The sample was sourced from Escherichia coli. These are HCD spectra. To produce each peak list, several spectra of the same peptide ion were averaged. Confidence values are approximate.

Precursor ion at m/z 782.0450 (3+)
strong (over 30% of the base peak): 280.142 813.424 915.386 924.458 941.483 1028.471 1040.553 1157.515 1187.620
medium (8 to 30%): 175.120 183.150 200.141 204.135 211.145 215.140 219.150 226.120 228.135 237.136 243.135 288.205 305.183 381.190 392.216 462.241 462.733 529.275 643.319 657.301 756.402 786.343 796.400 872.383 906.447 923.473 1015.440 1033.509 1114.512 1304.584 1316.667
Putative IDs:
1. [Carbamyl]-VHTFEEEIEFVQGLNHSTGK (confidence 99%)
Theoretical neutral mass: 2343.1131 Da
Source protein: Glycerophosphodiester phosphodiesterase, periplasmic (glpQ, P09394)
Organism: Escherichia coli
Stretches of unproven order: V1-H2, F4-E5, G19-K20
Peak annotations: 204.135 [y2] | 305.183 [y3] | 392.216 [y4] | 529.275 [y5] | 643.319 [y6] | 756.402 [y7] | 813.424 [y8] | 941.483 [y9] | 1040.553 [y10] | 1187.620 [y11] | 1316.667 [y12] | 280.142 [b2] | 381.190 [b3] | 657.301 [b5] | 786.343 [b6] | 915.386 [b7] | 1028.471 [b8] | 1157.515 [b9] | 1304.584 [b10] | 796.400 [y8-17] | 923.473 [y9-18] | 924.458 [y9-17] | 462.241 [y9-18^2] | 462.733 [y9-17^2] | 200.141 [int. VQ-28] | 215.140 [int. EI-28] | 228.135 [int. VQ] | 243.135 [int. EI]